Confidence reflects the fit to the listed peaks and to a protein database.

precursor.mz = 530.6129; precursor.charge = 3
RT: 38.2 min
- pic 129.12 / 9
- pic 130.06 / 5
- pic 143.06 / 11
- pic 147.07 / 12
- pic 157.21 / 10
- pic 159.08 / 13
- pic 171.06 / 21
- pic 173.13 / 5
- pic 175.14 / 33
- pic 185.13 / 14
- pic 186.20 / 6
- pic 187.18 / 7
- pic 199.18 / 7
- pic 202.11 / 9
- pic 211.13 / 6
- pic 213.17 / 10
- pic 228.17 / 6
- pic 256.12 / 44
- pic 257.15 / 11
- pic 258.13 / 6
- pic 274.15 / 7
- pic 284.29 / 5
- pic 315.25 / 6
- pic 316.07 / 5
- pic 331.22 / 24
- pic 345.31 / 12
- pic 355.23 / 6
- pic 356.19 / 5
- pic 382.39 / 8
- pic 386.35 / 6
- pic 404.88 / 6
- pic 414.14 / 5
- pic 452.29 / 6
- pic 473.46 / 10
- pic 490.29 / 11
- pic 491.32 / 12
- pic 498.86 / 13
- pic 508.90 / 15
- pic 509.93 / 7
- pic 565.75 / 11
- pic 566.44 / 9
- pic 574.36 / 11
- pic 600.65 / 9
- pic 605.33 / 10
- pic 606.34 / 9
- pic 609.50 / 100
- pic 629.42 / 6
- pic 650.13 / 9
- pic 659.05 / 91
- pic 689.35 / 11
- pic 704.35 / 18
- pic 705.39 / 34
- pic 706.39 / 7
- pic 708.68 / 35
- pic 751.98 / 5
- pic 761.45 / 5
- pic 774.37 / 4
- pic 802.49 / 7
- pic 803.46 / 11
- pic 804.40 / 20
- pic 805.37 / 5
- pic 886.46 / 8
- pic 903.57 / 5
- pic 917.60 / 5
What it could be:
- SSVVSNLSAVEADRR (99%)
Modified residues: none | Precursor mass error: -0.0 ppm | Matched intensity: 51% | Bond coverage: 8 of 14 | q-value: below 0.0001 | Stretches of unproven order: S2-V3, A9-D13
Fragment annotation: y11 2+ 609.50, y12 2+ 659.05, b3-H2O 256.12, y13 2+ or b14 2+ 708.68, y1 or b2 175.14, y2 331.22, y9 2+ 508.90, a2 147.07, a4 345.31, y10 2+ 565.75, b6 574.36, y1-H2O or b2-H2O 157.21, b3 274.15, y5-NH3 629.42, y8 2+ 452.29, b4-H2O 355.23, y8 903.57, y14 2+ 751.98, b8 774.37

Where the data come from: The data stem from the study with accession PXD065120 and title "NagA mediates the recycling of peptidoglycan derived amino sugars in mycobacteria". The sample is from Mycolicibacterium smegmatis. Recorded for this sample: material: whole cells; medium: Middlebrook 7H9; time: mid-exponential phase (OD600 0.8); genotype: wild type. Enzymatic digestion was performed using trypsin. Data were collected on Orbitrap Fusion. Low-resolution MS/MS; allow 0.5 m/z on fragment masses.